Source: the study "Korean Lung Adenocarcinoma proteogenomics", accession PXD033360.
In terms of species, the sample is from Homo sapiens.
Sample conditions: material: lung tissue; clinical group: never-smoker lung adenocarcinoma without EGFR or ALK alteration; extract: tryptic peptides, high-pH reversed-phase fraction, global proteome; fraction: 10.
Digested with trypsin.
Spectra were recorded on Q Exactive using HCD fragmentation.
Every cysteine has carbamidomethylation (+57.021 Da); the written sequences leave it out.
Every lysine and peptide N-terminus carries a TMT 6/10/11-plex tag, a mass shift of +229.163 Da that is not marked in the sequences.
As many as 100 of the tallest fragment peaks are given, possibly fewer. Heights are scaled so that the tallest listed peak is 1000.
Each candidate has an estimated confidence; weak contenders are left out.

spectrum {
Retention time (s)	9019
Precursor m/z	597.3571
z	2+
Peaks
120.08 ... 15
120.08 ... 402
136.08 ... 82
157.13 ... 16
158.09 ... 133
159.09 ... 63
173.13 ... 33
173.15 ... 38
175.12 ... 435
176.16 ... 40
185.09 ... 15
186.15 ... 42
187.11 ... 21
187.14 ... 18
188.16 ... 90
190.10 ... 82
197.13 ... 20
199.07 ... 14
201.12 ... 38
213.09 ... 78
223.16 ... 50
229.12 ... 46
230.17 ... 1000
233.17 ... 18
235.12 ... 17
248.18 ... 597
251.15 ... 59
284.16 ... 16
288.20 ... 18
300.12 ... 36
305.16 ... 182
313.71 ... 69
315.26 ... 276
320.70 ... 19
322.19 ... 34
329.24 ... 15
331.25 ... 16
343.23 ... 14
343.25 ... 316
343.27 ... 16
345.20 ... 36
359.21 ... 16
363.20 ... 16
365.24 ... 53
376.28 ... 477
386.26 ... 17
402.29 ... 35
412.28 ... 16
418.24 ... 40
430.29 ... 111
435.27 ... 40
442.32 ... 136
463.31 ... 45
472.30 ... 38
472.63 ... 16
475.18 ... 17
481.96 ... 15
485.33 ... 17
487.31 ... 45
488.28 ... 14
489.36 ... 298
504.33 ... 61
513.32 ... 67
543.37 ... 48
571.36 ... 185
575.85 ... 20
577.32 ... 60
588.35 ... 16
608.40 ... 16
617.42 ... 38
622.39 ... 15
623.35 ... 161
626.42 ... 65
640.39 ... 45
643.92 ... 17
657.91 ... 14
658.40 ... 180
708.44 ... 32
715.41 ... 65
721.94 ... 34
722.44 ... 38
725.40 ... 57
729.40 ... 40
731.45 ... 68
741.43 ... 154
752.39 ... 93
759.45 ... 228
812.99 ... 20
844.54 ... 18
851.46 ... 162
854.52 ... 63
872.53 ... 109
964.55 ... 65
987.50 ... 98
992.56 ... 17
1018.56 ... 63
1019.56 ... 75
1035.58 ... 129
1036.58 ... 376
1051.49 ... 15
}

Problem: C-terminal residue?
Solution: Arginine, i.e. R.

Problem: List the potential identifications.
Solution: IVESTLFR, probability 99%

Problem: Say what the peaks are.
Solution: {"imm. F": 120.08, "y1-17": 158.09, "y1": 175.12, "tag ion": 230.17, "y2-17": 305.16, "a1": 315.26, "y2": 322.19, "b1": 343.25, "y3-17": 418.24, "y3": 435.27, "b2": 442.32, "a3": 543.37, "b3": 571.36, "precursor-18(2+)": 588.35, "y5": 623.35, "b4-18": 640.39, "b4": 658.40, "a5": 731.45, "b5-18": 741.43, "y6": 752.39, "b5": 759.45, "a6": 844.54, "y7": 851.46, "b6-18": 854.52, "b6": 872.53}

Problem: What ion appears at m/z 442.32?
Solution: m/z 442.32 is b2: the first 2 residues (IV), charge 1+.

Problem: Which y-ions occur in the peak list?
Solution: y1, y2, y3, y5, y6 and y7.